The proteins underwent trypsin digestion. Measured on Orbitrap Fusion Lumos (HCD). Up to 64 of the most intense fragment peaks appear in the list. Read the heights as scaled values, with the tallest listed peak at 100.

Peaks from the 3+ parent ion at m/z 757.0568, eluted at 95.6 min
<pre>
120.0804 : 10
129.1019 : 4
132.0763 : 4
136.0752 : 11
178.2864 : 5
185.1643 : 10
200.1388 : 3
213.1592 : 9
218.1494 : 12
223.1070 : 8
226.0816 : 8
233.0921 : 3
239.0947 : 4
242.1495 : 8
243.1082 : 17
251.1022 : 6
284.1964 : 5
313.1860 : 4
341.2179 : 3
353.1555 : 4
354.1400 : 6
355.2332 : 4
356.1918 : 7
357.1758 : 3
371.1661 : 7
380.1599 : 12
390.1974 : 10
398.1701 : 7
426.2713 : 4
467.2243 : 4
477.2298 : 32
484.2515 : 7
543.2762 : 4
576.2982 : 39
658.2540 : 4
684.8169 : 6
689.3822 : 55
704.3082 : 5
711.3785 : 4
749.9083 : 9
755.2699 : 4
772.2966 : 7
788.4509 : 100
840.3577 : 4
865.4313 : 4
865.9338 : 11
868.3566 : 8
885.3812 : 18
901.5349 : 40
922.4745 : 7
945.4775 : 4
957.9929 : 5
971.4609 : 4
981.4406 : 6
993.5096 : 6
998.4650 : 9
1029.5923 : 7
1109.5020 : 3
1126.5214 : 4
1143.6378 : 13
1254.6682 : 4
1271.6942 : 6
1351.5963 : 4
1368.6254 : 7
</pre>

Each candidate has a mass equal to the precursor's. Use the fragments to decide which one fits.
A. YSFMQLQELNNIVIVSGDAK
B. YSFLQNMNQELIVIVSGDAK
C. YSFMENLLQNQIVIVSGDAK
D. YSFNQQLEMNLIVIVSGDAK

Answer C: YSFMENLLQNQIVIVSGDAK. Counting the matched b and y ions gives 10 for A, 10 for B, 18 for C and 10 for D.

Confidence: 0.99
Labelled peaks:
788.4509: y8
689.3822: y7
901.5349: y9
576.2982: y6
477.2298: y5
885.3812: b7
243.1082: internal QN
1143.6378: y11
218.1494: y2
380.1599: b3-H2O
136.0752: imm Y
120.0804: imm F
185.1643: internal IV-CO
390.1974: y4
213.1592: internal IV
998.4650: b8
868.3566: b7-NH3
223.1070: a2
242.1495: internal LQ
484.2515: internal LQNQ
1029.5923: y10
1368.6254: b11
398.1701: b3
356.1918: internal LQN
772.2966: b6
371.1661: internal QNQ
1271.6942: y12
251.1022: b2
981.4406: b8-NH3
1126.5214: b9
658.2540: b5
1351.5963: b11-NH3
755.2699: b6-NH3
355.2332: internal LLQ
1254.6682: y12-NH3
129.1019: y1-H2O
357.1758: internal ENL
1109.5020: b9-NH3
200.1388: y2-H2O
233.0921: b2-H2O
341.2179: internal NLL